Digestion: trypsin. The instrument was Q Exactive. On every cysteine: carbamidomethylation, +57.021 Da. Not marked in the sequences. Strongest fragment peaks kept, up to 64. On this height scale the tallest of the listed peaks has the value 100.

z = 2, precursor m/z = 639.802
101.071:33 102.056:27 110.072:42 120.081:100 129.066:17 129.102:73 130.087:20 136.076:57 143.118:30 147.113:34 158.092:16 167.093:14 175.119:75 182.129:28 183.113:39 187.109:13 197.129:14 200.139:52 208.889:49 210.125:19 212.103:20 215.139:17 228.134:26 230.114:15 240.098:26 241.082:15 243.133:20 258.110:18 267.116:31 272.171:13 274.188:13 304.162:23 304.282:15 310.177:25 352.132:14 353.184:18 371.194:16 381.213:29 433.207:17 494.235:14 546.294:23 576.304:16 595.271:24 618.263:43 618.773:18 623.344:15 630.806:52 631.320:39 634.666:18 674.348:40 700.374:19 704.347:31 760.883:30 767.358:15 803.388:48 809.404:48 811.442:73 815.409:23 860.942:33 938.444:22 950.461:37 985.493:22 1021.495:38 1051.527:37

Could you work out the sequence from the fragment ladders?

For precursor m/z 639.802 and charge 2+: neutral mass 1277.589 Da.

y ions read from the C-terminal end; the starting point is water plus a proton (19.018):
y1 175.119: +156.101 = R
y2 304.162: +129.043 = E
y3 433.207: +129.045 = E
y4 546.294: +113.087 = L/I
y5 674.348: +128.054 = Q
y6 803.388: +129.040 = E
y7 950.461: +147.073 = F
y8 1021.495: +71.034 = A
Mass difference, last y ion to MH+: 257.10 = a gap that may be A + W, or C(+57.02) + P, or E + Q (this step gives no order)

Combined: (257.10 Da)AFEQLEER. These steps give only the mass of each gap. L stands for leucine or isoleucine, which have the same mass.

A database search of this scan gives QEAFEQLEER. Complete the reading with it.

257.10 = QE (calculated 257.101)
Whole peptide: calculated 1277.589 Da, measured 1277.589.

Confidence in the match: very high, 99%
Peak annotations: a1 = 101.07, Imm-E = 102.06, Imm-F = 120.08, y1-NH3 = 158.09, y1 = 175.12, a2 = 230.11, b2-H2O = 240.10, b2-NH3 = 241.08, b2 = 258.11, y2 = 304.16, internal EQL-H2O = 353.18, internal EQL = 371.19, y3 = 433.21, y4 = 546.29, precursor-H2O²⁺ = 630.81, y5 = 674.35, y6 = 803.39, y7 = 950.46, y8 = 1021.50